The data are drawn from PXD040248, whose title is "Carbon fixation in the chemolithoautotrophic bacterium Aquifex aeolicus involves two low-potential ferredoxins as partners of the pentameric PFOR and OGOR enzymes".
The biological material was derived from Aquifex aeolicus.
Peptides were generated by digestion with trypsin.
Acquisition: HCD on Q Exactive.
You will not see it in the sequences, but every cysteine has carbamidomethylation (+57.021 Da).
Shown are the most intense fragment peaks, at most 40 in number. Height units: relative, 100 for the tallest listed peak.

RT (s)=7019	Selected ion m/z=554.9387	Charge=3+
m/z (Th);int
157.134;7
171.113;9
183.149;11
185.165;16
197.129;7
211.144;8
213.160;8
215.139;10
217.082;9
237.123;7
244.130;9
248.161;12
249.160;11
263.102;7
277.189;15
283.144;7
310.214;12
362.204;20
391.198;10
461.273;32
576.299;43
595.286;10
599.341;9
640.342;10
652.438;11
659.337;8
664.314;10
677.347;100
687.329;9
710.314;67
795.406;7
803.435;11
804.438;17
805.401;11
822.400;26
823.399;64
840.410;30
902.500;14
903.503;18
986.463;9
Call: KDFFGDLYTDVNTK
Assignment confidence: 0.99
Mods: none | Molecular formula: C76H111N17O25 | Calculated mass: 1661.7937 Da | Intensity explained: 65% | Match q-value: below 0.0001 | Protein: 2-isopropylmalate synthase (leuA, O67862) | Residues: 252-265 | Measured neutral mass: 1661.794 Da | Order not shown by the fragments: K1-D2, F4-G5, T13-K14
Interpreted peaks: 217.082 (int TD); 244.130 (b2); 248.161 (y2); 263.102 (int DF); 362.204 (y3); 391.198 (b3); 461.273 (y4); 576.299 (y5); 595.286 (b5); 659.337 (y6-H2O); 677.347 (y6); 710.314 (b6); 795.406 (a7); 822.400 (y7-H2O); 823.399 (b7); 840.410 (y7); 986.463 (b8)